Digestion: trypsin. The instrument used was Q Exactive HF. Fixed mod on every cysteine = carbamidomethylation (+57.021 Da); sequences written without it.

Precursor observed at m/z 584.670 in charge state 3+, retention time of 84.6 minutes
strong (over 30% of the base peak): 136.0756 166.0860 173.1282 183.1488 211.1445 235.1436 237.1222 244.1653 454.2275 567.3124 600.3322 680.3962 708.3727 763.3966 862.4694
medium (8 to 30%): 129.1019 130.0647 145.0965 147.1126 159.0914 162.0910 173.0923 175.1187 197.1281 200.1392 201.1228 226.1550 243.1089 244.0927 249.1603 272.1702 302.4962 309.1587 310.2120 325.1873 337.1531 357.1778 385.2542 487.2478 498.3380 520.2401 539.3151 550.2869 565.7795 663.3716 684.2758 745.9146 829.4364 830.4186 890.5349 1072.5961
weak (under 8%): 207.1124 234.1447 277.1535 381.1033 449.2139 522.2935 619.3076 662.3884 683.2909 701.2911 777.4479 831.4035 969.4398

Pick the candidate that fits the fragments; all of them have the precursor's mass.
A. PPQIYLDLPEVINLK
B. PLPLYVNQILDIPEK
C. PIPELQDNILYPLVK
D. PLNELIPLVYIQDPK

Candidate D: PLNELIPLVYIQDPK. How many b and y ions does each candidate match? 2 for A, 2 for B, 2 for C and 14 for D.

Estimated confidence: 0.99
Fragment ions: 244.1653 y2+, 136.0756 immonium Y, 763.3966 y6+, 567.3124 b5+, 680.3962 b6+, 862.4694 y7+, 454.2275 b4+, 211.1445 b2+, 183.1488 a2+, 600.3322 y5+, 129.1019 y1-H2O+, 357.1778 internal-LNE, 539.3151 a5+, 249.1603 internal-YI-CO, 520.2401 internal-YIQD, 663.3716 b6-NH3+, 325.1873 b3+, 147.1126 y1+, 1072.5961 y9+, 244.0927 internal-NE, 487.2478 y4+, 310.2120 internal-PLV, 226.1550 y2-H2O+, 890.5349 b8+, 550.2869 b5-NH3+, 777.4479 b7+, 277.1535 internal-YI, 662.3884 b6-H2O+